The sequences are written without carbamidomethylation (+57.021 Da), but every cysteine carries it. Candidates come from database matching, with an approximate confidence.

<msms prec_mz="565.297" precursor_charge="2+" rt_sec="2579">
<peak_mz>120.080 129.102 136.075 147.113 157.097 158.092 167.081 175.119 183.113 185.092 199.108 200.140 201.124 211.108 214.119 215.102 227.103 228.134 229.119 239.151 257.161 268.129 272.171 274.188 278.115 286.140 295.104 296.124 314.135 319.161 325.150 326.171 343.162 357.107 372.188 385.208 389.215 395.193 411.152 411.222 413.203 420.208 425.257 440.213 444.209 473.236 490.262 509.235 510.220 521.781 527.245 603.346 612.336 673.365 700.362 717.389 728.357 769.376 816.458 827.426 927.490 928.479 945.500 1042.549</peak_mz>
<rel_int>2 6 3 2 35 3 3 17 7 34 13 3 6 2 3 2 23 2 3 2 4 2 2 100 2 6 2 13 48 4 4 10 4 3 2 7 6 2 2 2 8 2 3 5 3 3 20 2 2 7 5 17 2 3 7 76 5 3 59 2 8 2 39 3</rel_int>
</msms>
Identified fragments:
mz,ion
274.188,y2
717.389,y6
816.458,y7
314.135,b3
945.500,y8
157.097,a2
185.092,b2
227.103,PE internal
490.262,y4
175.119,y1
603.346,y5
296.124,b3-18
199.108,PE-28 internal
326.171,PEV internal
413.203,b4
927.490,y8-18
385.208,a4
700.362,y6-17
521.781,y9(2+)
201.124,EV-28 internal
286.140,a3
389.215,y3
527.245,b5
440.213,PEVN internal
325.150,EVN-18 internal
343.162,EVN internal
257.161,y2-17
214.119,VN internal
158.092,y1-17
200.140,NI-28 internal
229.119,EV internal
444.209,NITD internal
167.081,b2-18
473.236,y4-17
1042.549,y9
228.134,NI internal
215.102,DV internal
510.220,b5-17
928.479,y8-17
372.188,y3-17
395.193,b4-18
509.235,b5-18
211.108,EV-18 internal
First choice: SPEVNITDVR (99%)
Modifications: none | Formula: C47H80N14O18 | Calculated mass: 1128.5775 Da | Explained intensity: 91% | Backbone bonds with an ion: 9 of 9 | Protein match: Transketolase-like protein 1 (TKTL1, P51854) | Residues: 267-276 | Species: Homo sapiens | Order not shown by the fragments: none

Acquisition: This one is from Homo sapiens. The sample: clinical group: histologically normal; time: adult; material: testis; extract: basic reversed-phase peptide fractionation; method: basic reversed-phase fractionation, LTQ Orbitrap Elite; fraction: 21. Precursors were fragmented using HCD.